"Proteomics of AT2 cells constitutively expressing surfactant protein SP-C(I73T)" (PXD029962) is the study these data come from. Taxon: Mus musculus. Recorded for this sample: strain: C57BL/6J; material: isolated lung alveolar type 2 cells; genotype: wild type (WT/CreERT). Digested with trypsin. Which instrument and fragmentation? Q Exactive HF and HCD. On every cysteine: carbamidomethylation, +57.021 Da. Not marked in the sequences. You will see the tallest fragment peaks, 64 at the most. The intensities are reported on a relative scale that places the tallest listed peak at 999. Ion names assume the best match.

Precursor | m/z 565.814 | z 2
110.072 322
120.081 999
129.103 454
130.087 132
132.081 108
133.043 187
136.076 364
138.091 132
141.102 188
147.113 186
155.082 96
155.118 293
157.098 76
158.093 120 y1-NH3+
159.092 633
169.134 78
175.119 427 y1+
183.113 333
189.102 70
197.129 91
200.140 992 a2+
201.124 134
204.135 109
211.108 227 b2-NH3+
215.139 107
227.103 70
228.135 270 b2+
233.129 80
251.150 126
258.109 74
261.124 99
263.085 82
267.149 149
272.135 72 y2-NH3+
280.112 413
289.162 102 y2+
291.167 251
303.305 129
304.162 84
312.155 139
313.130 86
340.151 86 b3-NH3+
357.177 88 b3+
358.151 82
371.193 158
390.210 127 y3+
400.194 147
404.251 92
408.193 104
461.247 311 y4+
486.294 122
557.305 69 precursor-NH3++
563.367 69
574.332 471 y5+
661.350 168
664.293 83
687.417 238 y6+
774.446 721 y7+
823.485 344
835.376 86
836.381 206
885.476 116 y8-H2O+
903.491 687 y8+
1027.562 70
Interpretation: NLESLLATNR [0.99]
Chemical formula: C47H83N15O17; Calculated mass: 1129.6091 Da; Explained intensity: 37%; Backbone bonds with an ion: 8 of 9; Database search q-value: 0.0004; From protein: Centrosomal protein of 135 kDa (Cep135, Q6P5D4); Position in protein: 1032-1041; Species: Mus musculus; Precursor neutral mass: 1129.613 Da
Apparently also in the isolation window: NGWLEQISGK (2+), giving y1+ 147.113, y2+ 204.135, y3+ 291.167, b3+ 358.151, y4+ 404.251, y6+ 661.350